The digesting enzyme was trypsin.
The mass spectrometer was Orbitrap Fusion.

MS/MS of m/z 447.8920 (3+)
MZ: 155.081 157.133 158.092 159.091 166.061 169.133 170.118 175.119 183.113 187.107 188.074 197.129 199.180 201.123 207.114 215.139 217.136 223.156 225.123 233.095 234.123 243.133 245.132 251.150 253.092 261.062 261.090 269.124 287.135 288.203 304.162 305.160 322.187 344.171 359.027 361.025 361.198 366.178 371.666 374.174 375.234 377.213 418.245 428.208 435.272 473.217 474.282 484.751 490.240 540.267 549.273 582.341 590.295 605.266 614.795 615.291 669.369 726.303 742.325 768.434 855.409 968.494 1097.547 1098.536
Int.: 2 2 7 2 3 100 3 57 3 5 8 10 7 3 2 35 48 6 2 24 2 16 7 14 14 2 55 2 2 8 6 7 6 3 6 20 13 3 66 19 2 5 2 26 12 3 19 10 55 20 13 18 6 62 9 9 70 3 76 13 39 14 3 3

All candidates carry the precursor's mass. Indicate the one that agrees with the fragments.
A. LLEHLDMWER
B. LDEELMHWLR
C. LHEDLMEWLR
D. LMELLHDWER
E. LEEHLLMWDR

Option D. b and y ions matched to peaks: 5 for A, 4 for B, 5 for C, 14 for D and 3 for E.

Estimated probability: 99%
Identified fragments:
  175.119 y1
  304.162 y2
  490.240 y3
  605.266 y4
  742.325 y5
  371.666 y5^2+
  855.409 y6
  428.208 y6^2+
  968.494 y7
  484.751 y7^2+
  549.273 y8^2+
  614.795 y9^2+
  245.132 b2
  374.174 b3
  158.092 y1-NH3
  287.135 y2-NH3
  473.217 y3-NH3
  540.267 y8-H2O^2+
  217.136 a2
  215.139 int EL-CO
  223.156 int LH-CO
  225.123 int EL-H2O
  233.095 int ME-CO
  243.133 int EL
  251.150 int LH
  253.092 int HD
  261.090 int ME
  366.178 int LHD
  159.091 imm(W)
  615.291 y9^2+ isotope
Looks chimeric with: GAVSFLFR/2 at m/z 448.75, with y2 322.187, y3 435.272, y4 582.341, y5 669.369, y6 768.434